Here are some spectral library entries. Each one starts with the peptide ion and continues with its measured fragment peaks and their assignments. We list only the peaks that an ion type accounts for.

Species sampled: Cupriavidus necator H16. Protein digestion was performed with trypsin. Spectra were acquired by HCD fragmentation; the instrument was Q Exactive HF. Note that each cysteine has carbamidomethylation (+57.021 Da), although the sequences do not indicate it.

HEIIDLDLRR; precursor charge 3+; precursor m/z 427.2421
110.072	74	immonium H
112.087	3	immonium R-NH3
175.119	17	y1
199.181	4	internal II-CO
201.124	2	internal ID-CO
214.143	3	y3-NH3^2
215.139	7	internal EI-CO
222.656	100	y3^2
227.176	2	internal II
229.118	3	internal ID
239.114	12	a2
243.134	4	internal EI
249.098	7	b2-H2O
267.109	28	b2
270.193	2	internal LR
280.169	2	y4^2
314.193	2	y2-NH3
336.711	48	y5^2
342.203	2	internal IID
362.182	7	b3-H2O
380.193	12	b3
394.225	3	y6^2
444.304	4	y3
450.767	8	y7^2
457.229	1	internal IDLD
471.244	1	internal EIID
493.277	4	b4
498.304	1	y8-H2O^2
507.309	32	y8^2
542.305	6	y4-NH3
559.331	2	y4
562.825	7	y9-H2O^2
571.830	38	y9^2
608.304	13	b5
655.389	2	y5-NH3
721.385	1	b6
770.416	5	y6-NH3
787.442	2	y6
836.415	8	b7
883.501	2	y7-NH3
Confidence: 99%

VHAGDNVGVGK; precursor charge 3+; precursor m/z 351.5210
74.061	6	y1^2
84.081	36	immonium K-NH3
87.056	19	immonium N
110.072	27	immonium H
129.102	65	y1-H2O
130.086	8	y1-NH3
147.113	33	y1
186.123	31	y2-H2O
187.108	8	y2-NH3
204.135	100	y2
237.135	42	b2
303.203	18	y3
308.171	17	b3
360.224	98	y4
381.153	5	internal HAGD
480.218	12	b5
566.268	8	a6
594.263	71	b6
733.333	5	b8-NH3
Confidence: 99%

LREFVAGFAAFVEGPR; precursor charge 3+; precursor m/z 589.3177
143.118	9	internal VA-CO
171.113	5	internal VA
175.119	16	y1
177.102	9	internal GF-CO
191.118	15	b3-H2O^2
201.123	15	internal VE-CO
205.097	7	internal GF
219.113	15	internal FA
219.149	18	internal FV-CO
229.118	11	internal VE
247.144	9	internal FV
255.145	8	y2-NH3
272.172	7	y2
276.134	7	internal AGF
290.149	5	internal FAA
312.169	9	y3-NH3
329.193	66	y3
352.690	6	y6^2
440.225	5	y4-H2O
458.236	75	y4
460.753	13	b8^2
496.271	9	b9^2
546.303	7	b4
557.304	78	y5
617.382	5	a5
645.372	15	b5
688.414	5	a6
704.372	100	y6
716.410	15	b6
773.431	87	b7
775.410	90	y7
846.447	42	y8
892.506	21	a8
920.499	51	b8
963.543	13	a9
991.537	27	b9
1034.581	12	a10
1050.536	6	y10
1062.574	38	b10
1209.644	9	b11
Confidence: 99%